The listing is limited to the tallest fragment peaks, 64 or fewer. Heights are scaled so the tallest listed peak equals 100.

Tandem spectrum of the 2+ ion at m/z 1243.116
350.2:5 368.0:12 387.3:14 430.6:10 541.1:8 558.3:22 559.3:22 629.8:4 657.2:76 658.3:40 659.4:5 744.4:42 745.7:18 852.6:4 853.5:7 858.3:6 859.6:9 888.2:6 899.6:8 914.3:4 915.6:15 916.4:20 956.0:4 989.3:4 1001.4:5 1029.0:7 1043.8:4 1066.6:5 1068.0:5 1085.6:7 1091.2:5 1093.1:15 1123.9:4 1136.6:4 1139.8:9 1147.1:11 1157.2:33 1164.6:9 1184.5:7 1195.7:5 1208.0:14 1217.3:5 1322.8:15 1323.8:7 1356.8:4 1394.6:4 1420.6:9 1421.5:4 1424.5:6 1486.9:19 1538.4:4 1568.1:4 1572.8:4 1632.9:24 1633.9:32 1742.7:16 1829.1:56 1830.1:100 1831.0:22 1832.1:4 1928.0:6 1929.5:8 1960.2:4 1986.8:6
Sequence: (+42.01)-MQQQVPVFYDEYGNPFIVLR
Confidence in the match: confident
Theoretical neutral mass: 2484.2148 Da
Matched intensity: 39%
Backbone bonds with an ion: 8 of 19
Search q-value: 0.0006
From protein: T-complex protein 1 subunit epsilon (PAPYR_797, A0ABQ8UUH6)
Taxon: Paratrimastix pyriformis
Fragment assignments:
mz,ion
387.3,y3+
541.1,b4-NH3+
558.3,b4+
657.2,b5+
658.3,b5+ isotope
744.4,y6+
853.5,b7+
915.6,y8+
1208.0,y10+
1322.8,y11+
1323.8,y11+ isotope
1632.9,y13+
1829.1,y15+
1928.0,y16+

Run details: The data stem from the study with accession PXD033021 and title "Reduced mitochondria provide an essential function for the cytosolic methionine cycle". Species of origin: Paratrimastix pyriformis. Conditions of this sample: material: cells; tmt channels: differential centrifugation subcellular fractions (LOPIT). Proteolysis was carried out with trypsin. The fragmentation method was CID, and the measurements were made on Orbitrap Fusion. Low-resolution MS/MS; allow 0.5 m/z on fragment masses.